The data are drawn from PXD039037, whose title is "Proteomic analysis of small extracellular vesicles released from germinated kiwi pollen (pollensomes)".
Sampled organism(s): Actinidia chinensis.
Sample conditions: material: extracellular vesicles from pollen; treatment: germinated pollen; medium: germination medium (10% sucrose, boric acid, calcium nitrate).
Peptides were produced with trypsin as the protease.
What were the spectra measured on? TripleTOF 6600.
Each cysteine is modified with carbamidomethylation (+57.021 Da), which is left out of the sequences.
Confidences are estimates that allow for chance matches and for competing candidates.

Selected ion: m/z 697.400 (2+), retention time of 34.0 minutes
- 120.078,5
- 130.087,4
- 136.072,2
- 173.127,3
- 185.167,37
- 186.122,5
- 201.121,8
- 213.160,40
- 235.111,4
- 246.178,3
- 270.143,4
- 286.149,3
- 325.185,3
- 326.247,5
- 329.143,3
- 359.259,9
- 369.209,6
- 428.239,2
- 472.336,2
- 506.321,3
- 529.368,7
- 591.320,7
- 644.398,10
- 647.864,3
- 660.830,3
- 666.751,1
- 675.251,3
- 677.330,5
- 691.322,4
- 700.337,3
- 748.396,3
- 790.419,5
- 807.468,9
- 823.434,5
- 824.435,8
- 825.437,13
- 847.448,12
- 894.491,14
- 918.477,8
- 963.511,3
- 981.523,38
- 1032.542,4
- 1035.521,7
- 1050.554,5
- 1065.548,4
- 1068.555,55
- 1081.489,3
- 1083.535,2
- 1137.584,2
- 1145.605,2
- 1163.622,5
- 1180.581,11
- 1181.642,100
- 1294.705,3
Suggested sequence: VILSSSYDGLIVK, secure, 99%
Molecular formula: C64H108N14O20
Calculated mass: 1392.7864 Da
Backbone bonds with an ion: 10 of 12
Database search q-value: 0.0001
Observed mass: 1392.785 Da
Fragment ions:
130.087 y1-NH3
173.127 internal LS-CO
185.167 a2
201.121 internal LS
213.160 b2
246.178 y2
326.247 b3
359.259 y3
529.368 y5
591.320 y11++
644.398 y6
647.864 y12++
790.419 y7-NH3
807.468 y7
894.491 y8
963.511 y9-H2O
981.523 y9
1035.521 b10
1050.554 y10-H2O
1068.555 y10
1163.622 y11-H2O
1181.642 y11
1294.705 y12